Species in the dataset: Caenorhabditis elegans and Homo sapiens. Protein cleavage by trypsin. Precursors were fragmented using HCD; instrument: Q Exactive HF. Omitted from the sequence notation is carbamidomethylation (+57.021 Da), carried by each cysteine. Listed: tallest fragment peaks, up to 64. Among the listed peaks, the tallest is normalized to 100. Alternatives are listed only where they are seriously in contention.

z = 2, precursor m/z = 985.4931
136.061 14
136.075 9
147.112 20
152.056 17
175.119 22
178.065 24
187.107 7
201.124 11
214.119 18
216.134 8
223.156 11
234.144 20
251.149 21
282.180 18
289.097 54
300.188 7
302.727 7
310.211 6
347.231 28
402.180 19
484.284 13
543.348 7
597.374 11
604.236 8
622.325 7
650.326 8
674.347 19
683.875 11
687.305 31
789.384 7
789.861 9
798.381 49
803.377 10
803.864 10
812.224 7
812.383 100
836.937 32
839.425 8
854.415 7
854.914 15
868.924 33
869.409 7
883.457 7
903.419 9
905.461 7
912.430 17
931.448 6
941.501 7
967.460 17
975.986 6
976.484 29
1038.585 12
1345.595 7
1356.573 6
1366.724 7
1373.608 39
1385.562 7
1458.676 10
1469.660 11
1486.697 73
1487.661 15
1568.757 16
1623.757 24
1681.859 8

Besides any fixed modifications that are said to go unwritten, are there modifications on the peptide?
No modifications to list.

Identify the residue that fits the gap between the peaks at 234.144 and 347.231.
That is a gap of 113.087, so it matches leucine or isoleucine (L/I) (residue mass 113.084).

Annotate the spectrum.
- y1, 147.112
- y2, 234.144
- y3, 347.231
- y4, 484.284
- y5, 597.374
- y11, 1366.724
- y11²⁺, 683.875
- y14, 1681.859
- y15²⁺, 905.461
- b2, 289.097
- b3, 402.180
- b5, 604.236
- b11, 1373.608
- b11²⁺, 687.305
- b12, 1486.697
- b13, 1623.757
- b13²⁺, 812.383
- b14²⁺, 868.924
- b15²⁺, 912.430
- y2-H2O, 216.134
- b11-NH3, 1356.573
- b12-NH3, 1469.660
- b13-H2O²⁺, 803.377
- b13-NH3²⁺, 803.864
- b15-H2O²⁺, 903.419
- precursor-H2O²⁺, 976.484
- internal LS, 201.124
- internal LH-CO, 223.156
- internal LH, 251.149

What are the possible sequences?
#1 CQLSDQQVREELHISK - 99%

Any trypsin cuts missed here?
The chain stayed uncut after R9, which makes 1.

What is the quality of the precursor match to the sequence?
Theoretical m/z 985.4916; mass error +1.5 ppm.

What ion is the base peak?
Peak m/z 812.383 -> b13²⁺: the first 13 residues (CQLSDQQVREELH), charge 2+.